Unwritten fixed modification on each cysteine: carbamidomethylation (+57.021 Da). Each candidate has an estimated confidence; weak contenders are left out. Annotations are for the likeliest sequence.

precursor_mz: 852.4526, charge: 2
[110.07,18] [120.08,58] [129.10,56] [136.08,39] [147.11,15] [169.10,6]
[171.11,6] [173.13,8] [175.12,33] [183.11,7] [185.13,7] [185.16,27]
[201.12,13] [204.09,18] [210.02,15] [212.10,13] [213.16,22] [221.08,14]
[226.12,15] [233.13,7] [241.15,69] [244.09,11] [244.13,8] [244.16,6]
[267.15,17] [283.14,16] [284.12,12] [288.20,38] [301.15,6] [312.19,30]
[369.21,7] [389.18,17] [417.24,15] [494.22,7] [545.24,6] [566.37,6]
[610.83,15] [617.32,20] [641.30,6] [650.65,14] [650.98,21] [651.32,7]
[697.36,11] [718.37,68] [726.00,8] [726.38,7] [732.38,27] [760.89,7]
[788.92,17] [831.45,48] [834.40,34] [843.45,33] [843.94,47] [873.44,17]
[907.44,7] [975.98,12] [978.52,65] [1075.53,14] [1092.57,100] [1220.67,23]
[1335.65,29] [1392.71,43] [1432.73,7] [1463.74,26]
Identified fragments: 120.08 imm F; 175.12 y1; 185.13 int. LA; 213.16 a2; 241.15 b2; 244.09 int. AGD; 244.13 int. DK; 288.20 y2; 301.15 int. GDK; 312.19 b3; 369.21 b4; 417.24 y3; 610.83 y10²⁺; 617.32 y5; 718.37 y6; 726.38 b7; 732.38 y13²⁺; 788.92 y14²⁺; 831.45 y7; 843.45 p-H2O²⁺; 843.94 p-NH3²⁺; 873.44 b8; 978.52 y8; 1075.53 y9-NH3; 1092.57 y9; 1220.67 y10; 1392.71 y12; 1463.74 y13
Sequences that fit:
1) [Formyl]-VLAGDKNFITAEELR - 0.90
Formula: C75H122N20O25 | Calculated monoisotopic mass: 1702.8890 Da | Explained intensity: 62% | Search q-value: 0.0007 | Taxon: Homo sapiens | Neutral mass: 1702.891 Da

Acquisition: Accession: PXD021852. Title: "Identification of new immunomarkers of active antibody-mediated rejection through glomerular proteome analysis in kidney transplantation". Origin (species): Homo sapiens. Protease used: trypsin. Instrument | Orbitrap Fusion Lumos.